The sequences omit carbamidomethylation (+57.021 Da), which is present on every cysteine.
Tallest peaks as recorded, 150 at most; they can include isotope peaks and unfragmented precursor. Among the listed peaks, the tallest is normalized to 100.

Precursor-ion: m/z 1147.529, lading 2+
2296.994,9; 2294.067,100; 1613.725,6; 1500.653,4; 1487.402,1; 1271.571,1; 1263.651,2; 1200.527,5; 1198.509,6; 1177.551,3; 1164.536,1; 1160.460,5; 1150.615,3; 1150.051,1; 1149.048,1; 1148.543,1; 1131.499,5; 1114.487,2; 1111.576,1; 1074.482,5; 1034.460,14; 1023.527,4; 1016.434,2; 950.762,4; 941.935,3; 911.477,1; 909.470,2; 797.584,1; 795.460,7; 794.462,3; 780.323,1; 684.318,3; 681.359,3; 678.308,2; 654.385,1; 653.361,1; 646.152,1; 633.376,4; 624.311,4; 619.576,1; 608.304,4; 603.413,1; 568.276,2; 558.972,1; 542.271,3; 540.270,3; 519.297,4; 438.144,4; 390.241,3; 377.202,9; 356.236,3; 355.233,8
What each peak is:
355.233: b3+
356.236: b3+ 13C
377.202: y3+
540.270: y4+
568.276: int. LQYY
681.359: b5+
684.318: y13-H2O++
794.462: b6+
909.470: b7+
1023.527: b9+
1034.460: y18++
1164.536: b11-NH3+
1200.527: y10+
1263.651: b12-NH3+
1271.571: y11+
1500.653: y14+
1613.725: y15+
2294.067: precursor+
Top hit: LLQYYLDGGASVDEETYETK 0.90
Molecular formula: C102H152N22O38
Intensity explained: 65%
Backbone bonds with an ion: 9 of 19
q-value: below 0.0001
Protein match: Ribonuclease R (rnr, A0A1M5HMR3)
Position in protein: 590-609
Taxon: Flavobacterium johnsoniae
Precursor neutral mass: 2293.043 Da

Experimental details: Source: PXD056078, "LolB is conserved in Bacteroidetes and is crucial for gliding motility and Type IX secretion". Species: Flavobacterium johnsoniae. The protease here was trypsin. The experiment used timsTOF Pro as its mass spectrometer.